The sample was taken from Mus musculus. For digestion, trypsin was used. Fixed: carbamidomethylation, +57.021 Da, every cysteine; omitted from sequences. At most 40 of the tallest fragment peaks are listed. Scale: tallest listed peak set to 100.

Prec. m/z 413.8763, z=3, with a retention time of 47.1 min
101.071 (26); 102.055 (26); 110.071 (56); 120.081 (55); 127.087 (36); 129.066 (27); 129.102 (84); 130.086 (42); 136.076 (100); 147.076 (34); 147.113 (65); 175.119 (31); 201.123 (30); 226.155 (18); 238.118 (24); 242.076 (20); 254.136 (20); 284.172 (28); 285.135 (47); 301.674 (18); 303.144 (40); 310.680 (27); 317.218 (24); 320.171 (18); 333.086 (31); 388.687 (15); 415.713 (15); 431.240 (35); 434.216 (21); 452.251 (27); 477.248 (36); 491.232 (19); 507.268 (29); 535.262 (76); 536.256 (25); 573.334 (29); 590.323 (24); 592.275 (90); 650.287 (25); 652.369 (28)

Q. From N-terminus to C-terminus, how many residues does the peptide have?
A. The peptide has 10 residues.

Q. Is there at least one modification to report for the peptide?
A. None to report.

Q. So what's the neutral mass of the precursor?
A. A neutral mass of 1238.607 Da follows from (m/z − 1.00728) × 3.

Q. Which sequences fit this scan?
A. YRNTLDCGLK [0.99]

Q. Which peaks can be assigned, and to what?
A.
136.076: Imm-Y
592.275: y5
129.102: y1-H2O
535.262: b4
147.113: y1
130.086: y1-NH3
303.144: b2-NH3
477.248: y4
333.086: internal-DCG
507.268: a4
317.218: y3
434.216: b3
320.171: b2